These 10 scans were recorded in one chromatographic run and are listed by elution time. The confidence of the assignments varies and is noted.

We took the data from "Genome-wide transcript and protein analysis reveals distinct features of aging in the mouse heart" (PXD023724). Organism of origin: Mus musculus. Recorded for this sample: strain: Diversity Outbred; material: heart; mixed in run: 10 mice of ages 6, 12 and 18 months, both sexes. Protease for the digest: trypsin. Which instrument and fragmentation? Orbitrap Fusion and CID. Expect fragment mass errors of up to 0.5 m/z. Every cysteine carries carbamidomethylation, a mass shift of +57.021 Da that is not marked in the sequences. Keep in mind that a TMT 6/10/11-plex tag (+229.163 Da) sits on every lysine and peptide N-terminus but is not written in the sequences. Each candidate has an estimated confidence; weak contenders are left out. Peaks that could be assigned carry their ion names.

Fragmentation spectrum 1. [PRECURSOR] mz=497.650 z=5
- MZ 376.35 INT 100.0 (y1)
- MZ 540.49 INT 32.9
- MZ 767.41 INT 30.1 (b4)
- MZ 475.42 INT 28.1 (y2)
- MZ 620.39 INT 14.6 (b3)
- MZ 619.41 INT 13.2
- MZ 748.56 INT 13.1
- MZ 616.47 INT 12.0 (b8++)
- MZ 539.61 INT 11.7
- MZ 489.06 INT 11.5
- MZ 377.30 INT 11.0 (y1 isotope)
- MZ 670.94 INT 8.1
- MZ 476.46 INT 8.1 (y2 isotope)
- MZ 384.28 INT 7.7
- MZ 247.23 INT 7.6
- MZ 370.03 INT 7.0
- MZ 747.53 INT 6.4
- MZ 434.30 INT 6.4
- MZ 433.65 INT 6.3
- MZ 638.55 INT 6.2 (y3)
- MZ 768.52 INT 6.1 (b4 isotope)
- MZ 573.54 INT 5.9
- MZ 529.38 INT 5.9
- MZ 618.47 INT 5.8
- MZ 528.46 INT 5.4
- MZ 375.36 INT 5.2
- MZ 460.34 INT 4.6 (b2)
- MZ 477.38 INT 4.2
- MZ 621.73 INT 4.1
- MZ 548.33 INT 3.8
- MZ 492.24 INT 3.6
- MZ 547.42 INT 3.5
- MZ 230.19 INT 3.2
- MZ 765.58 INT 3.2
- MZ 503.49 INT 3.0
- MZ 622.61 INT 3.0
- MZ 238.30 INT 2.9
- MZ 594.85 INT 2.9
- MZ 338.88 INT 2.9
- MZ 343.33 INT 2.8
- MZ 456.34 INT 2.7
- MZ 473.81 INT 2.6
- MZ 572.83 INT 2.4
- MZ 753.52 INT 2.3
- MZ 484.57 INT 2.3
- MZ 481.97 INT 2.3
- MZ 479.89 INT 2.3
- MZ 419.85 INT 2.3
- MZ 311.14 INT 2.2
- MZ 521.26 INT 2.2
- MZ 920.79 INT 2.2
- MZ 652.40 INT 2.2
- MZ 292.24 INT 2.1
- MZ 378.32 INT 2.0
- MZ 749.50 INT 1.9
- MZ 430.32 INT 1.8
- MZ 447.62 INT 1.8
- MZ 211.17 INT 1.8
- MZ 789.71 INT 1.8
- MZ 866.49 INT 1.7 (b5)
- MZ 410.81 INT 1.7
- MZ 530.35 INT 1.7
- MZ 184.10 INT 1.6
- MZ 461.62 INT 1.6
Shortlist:
1. TECFVPDDKEEYVK with a calcium ion in place of two protons (+37.947 Da) (unlocalised) (90%)

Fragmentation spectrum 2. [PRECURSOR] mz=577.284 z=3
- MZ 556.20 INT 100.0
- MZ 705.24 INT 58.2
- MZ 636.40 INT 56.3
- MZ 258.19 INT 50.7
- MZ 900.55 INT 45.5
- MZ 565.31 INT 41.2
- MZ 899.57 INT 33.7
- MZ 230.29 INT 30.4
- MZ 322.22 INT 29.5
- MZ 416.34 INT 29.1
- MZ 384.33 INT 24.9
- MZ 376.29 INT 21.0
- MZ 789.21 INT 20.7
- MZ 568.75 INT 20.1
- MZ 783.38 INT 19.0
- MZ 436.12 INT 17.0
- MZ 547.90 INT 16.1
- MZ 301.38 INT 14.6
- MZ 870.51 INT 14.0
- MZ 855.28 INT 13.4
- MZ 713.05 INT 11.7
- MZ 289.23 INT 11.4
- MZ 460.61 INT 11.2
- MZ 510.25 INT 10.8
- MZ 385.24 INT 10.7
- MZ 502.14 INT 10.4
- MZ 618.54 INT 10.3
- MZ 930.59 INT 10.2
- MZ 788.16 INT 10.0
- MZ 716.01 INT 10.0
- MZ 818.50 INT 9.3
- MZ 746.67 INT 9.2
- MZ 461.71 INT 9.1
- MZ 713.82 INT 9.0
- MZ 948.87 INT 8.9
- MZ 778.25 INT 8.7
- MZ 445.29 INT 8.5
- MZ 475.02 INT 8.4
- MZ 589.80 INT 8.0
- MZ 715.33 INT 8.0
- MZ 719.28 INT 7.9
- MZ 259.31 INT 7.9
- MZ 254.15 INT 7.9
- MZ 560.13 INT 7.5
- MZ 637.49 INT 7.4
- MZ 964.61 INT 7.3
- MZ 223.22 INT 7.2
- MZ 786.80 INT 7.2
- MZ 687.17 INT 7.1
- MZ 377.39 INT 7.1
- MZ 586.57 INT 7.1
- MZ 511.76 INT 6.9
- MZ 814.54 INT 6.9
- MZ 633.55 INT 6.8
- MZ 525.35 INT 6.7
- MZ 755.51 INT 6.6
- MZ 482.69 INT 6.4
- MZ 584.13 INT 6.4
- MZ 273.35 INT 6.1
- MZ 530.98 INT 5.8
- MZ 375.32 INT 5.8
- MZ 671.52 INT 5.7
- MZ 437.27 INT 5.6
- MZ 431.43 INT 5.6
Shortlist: no confident match

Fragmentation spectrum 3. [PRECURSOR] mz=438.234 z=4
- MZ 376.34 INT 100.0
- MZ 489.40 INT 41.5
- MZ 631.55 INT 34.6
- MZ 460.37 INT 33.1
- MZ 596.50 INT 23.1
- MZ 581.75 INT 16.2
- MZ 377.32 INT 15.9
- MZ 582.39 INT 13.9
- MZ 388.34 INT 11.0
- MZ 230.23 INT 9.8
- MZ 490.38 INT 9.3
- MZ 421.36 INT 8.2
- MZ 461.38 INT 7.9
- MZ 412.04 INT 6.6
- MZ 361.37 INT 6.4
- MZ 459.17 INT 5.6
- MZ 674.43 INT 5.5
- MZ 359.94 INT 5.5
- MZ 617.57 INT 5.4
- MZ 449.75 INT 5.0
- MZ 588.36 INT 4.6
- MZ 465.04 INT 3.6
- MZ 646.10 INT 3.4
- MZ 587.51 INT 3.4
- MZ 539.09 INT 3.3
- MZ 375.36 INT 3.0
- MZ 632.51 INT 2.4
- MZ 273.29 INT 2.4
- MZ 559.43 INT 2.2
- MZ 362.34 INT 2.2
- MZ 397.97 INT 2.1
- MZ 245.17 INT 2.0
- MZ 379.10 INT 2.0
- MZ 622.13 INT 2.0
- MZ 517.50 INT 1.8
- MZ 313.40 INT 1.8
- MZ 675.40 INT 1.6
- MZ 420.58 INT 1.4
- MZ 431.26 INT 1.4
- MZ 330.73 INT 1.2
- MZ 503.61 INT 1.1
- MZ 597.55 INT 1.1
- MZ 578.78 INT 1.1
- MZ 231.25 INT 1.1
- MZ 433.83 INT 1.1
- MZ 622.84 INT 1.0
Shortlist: unidentified

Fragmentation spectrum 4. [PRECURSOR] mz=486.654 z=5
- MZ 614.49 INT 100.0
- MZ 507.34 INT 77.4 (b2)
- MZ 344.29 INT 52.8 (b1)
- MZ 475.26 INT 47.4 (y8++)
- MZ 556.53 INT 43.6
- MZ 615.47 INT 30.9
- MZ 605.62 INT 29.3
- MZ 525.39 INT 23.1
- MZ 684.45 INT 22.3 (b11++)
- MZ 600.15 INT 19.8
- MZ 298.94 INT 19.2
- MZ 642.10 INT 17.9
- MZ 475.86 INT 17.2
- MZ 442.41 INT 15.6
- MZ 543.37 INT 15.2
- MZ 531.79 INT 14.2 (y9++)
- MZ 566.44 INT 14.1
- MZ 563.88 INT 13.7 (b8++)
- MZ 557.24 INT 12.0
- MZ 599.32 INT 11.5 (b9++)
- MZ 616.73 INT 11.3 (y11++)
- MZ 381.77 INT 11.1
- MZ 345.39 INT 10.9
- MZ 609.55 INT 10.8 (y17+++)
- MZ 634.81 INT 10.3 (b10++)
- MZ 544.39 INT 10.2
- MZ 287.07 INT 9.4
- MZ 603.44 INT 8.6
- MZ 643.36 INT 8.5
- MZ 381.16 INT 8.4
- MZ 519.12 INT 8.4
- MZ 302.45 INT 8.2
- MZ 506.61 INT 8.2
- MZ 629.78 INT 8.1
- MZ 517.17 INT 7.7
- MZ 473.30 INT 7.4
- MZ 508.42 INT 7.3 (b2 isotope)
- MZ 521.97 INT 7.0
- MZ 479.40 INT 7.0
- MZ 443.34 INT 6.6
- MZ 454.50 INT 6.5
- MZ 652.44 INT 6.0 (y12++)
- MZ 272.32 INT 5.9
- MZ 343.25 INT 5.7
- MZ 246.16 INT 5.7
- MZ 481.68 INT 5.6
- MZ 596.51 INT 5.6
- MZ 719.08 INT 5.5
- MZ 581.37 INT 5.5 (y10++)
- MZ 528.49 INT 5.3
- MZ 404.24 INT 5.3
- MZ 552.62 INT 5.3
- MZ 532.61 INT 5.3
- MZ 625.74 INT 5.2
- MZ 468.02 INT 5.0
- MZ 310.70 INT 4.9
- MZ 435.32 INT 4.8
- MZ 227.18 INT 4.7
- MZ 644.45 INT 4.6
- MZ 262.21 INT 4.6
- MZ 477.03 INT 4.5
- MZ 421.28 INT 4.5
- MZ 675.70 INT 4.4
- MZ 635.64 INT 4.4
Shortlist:
1. NYPEGHQAAAVLPVLDLAQR with a calcium ion in place of two protons (+37.947 Da); the site is not settled (90%)

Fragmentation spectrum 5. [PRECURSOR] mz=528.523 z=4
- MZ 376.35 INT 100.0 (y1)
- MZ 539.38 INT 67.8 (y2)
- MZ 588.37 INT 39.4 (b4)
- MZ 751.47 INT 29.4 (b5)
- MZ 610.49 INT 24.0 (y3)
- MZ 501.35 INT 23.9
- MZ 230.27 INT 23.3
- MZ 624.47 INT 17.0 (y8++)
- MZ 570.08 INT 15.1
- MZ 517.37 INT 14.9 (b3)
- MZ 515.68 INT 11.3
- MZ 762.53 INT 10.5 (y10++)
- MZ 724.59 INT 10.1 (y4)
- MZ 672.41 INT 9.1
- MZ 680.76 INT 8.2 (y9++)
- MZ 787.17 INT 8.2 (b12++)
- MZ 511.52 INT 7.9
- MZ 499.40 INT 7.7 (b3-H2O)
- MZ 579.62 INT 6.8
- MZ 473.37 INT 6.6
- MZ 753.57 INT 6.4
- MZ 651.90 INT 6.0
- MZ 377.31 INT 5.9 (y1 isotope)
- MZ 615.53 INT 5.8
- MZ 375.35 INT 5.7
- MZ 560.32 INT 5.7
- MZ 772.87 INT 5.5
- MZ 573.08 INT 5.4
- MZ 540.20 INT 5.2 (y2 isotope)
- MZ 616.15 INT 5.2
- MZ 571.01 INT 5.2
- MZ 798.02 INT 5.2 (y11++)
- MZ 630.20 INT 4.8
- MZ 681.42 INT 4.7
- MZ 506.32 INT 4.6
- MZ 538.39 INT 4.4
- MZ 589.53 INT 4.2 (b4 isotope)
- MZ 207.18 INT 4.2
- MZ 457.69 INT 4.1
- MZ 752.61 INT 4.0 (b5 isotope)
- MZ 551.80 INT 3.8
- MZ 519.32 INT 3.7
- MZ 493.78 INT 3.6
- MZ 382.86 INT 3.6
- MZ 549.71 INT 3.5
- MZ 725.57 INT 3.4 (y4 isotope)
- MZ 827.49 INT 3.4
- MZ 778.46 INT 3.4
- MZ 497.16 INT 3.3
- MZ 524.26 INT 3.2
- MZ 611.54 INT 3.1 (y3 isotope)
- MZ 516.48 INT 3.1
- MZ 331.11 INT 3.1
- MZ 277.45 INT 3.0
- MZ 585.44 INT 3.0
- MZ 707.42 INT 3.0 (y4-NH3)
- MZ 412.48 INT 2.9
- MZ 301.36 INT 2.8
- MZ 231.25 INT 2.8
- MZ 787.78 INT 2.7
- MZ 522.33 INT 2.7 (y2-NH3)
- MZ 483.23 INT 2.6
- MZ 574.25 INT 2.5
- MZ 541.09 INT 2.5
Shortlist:
1. VTSAYLQDIENAYK with a calcium ion in place of two protons (+37.947 Da); the site is not settled (90%)

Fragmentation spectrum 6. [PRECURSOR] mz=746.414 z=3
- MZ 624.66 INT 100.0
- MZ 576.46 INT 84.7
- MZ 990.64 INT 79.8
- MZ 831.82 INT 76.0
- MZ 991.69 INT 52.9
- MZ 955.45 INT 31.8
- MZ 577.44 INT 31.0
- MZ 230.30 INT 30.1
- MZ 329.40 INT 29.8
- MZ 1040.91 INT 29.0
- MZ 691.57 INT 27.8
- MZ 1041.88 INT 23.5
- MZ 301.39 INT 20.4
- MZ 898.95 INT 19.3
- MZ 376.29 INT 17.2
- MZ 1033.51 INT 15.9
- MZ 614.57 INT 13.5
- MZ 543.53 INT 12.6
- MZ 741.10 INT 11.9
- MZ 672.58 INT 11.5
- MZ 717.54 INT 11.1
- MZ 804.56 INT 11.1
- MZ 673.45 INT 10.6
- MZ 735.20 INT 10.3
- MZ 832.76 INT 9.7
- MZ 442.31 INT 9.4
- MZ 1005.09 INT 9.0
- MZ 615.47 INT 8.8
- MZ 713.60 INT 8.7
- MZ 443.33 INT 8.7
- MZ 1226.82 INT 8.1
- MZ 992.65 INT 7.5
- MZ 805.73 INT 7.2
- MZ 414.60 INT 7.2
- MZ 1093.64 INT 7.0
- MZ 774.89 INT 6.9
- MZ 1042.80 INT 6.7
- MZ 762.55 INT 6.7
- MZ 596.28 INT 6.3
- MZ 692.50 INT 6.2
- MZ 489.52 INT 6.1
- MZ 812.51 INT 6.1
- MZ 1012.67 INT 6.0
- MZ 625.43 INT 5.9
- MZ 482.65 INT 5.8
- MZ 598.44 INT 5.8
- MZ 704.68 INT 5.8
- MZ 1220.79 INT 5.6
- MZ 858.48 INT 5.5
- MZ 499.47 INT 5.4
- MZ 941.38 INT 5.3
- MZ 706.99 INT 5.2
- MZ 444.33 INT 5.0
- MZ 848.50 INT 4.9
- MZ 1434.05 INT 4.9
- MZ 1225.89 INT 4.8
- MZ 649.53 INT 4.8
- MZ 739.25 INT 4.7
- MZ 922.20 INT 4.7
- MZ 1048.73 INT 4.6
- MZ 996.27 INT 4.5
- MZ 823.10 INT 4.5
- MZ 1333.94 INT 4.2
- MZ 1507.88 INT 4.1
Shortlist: no reliable match

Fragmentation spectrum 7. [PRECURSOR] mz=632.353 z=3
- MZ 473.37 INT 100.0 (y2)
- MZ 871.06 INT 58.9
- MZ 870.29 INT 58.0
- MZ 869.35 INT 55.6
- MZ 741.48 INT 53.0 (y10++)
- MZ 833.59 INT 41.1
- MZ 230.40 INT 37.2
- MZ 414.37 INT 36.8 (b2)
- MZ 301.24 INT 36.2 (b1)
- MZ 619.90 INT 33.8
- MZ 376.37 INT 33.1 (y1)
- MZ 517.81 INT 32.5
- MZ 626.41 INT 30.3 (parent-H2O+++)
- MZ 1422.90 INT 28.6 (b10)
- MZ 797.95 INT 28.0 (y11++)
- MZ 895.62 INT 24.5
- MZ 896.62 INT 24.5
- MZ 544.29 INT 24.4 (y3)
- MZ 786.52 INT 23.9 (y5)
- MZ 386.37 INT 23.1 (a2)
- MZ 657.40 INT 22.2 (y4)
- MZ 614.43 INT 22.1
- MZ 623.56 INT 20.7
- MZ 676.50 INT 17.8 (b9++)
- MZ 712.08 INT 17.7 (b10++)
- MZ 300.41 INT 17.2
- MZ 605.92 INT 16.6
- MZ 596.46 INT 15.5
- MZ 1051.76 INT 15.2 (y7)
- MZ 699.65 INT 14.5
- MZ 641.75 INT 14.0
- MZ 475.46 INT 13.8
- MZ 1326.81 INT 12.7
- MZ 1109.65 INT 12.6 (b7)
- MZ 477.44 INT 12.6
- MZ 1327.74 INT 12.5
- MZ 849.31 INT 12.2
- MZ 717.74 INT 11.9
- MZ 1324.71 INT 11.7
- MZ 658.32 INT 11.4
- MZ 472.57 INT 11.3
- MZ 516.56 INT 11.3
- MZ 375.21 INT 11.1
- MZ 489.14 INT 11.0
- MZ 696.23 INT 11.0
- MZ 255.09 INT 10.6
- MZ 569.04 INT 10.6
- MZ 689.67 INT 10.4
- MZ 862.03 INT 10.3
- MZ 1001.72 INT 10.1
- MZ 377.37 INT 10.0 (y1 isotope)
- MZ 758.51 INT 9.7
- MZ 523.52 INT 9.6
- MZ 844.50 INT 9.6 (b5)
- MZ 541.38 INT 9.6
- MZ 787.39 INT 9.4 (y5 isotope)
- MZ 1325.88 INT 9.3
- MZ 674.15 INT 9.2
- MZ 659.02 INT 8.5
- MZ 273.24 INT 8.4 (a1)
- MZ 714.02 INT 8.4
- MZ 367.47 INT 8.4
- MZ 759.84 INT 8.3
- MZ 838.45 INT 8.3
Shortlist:
1. ALPFWNEEIAPK with a sodium ion in place of a proton (+21.982 Da); the site is not settled (90%)

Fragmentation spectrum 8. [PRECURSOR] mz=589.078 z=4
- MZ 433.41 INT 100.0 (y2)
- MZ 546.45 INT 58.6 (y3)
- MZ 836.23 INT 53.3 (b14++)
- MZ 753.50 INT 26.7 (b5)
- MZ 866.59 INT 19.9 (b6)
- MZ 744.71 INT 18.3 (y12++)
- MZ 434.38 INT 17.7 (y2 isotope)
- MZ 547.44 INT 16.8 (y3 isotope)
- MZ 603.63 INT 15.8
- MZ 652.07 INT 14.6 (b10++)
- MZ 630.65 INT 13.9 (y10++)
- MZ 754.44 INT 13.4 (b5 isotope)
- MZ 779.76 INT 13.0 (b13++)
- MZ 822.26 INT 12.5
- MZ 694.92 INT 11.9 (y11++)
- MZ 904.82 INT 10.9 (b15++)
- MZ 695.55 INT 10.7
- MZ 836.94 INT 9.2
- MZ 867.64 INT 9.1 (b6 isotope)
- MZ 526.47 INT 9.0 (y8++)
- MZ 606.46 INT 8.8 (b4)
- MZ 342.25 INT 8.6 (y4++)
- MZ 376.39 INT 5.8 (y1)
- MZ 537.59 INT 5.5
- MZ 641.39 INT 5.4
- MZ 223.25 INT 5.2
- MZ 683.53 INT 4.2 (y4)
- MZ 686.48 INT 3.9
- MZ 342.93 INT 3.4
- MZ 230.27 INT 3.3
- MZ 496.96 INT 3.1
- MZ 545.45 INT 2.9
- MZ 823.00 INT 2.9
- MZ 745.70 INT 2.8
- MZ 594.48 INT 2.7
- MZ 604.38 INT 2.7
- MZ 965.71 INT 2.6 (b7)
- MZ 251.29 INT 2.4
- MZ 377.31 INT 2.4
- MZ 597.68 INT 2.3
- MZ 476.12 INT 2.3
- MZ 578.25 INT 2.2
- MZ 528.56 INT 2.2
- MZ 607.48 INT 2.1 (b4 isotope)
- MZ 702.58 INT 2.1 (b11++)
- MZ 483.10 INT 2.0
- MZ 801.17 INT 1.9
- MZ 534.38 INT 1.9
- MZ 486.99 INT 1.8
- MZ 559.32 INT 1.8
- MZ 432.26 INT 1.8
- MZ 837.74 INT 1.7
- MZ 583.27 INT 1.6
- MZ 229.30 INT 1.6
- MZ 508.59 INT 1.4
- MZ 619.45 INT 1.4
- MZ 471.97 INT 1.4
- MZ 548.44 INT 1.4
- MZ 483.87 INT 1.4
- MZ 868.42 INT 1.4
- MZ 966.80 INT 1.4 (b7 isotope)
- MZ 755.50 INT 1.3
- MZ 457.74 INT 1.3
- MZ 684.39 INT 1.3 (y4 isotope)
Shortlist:
1. AFTGFIVEADTPGIHIGK with a sodium ion in place of a proton (+21.982 Da); the site is not settled (90%)

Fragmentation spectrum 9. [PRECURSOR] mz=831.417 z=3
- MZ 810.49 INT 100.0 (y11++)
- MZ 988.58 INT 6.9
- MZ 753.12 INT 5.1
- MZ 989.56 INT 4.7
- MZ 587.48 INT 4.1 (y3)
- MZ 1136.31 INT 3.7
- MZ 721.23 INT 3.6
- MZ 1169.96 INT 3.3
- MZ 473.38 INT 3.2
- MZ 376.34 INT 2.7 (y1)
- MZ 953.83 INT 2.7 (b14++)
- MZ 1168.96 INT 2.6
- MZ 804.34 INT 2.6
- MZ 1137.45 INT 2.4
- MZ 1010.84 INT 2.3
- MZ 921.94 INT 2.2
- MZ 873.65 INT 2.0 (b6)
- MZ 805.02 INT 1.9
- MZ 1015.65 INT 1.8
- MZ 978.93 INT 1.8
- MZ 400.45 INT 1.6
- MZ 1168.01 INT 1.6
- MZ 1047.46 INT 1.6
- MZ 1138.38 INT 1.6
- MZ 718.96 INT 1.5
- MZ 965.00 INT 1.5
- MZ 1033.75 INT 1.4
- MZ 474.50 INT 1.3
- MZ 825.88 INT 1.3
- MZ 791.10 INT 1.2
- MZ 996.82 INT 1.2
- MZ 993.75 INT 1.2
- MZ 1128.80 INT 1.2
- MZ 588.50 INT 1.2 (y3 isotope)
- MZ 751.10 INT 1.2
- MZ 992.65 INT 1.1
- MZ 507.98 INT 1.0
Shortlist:
1. GITWGEDTLM[Oxidation]EYLENPK and a sodium ion in place of a proton (+21.982 Da), position not fixed by the fragments (90%)

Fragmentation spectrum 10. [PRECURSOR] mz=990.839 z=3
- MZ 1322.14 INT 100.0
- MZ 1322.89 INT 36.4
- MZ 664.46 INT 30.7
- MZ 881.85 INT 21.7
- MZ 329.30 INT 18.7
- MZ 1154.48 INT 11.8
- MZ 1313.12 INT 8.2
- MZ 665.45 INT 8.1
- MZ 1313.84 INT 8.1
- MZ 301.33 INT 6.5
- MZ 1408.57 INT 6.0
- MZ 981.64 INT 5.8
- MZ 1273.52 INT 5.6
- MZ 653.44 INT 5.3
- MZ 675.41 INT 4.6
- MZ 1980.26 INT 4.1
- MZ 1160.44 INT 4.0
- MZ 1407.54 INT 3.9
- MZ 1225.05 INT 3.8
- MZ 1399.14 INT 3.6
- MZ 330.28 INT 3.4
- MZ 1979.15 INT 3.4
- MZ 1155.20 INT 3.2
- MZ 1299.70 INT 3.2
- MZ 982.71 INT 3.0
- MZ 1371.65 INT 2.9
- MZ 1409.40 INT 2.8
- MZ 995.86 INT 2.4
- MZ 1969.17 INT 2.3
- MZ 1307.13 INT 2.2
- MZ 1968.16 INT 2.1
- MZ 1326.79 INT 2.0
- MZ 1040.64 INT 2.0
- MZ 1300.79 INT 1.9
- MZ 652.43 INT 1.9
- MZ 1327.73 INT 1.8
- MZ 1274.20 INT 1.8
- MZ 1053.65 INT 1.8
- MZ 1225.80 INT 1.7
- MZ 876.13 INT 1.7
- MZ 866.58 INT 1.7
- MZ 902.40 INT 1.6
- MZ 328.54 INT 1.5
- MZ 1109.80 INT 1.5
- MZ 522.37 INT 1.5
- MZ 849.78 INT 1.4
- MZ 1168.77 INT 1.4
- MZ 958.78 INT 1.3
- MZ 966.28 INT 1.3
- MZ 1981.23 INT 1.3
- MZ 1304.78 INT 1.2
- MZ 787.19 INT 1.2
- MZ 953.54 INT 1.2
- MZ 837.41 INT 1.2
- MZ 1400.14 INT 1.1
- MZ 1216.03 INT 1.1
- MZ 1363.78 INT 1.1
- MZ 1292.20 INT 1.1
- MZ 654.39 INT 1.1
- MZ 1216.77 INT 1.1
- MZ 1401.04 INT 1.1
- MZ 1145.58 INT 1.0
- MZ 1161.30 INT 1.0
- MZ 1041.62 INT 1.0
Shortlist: unidentified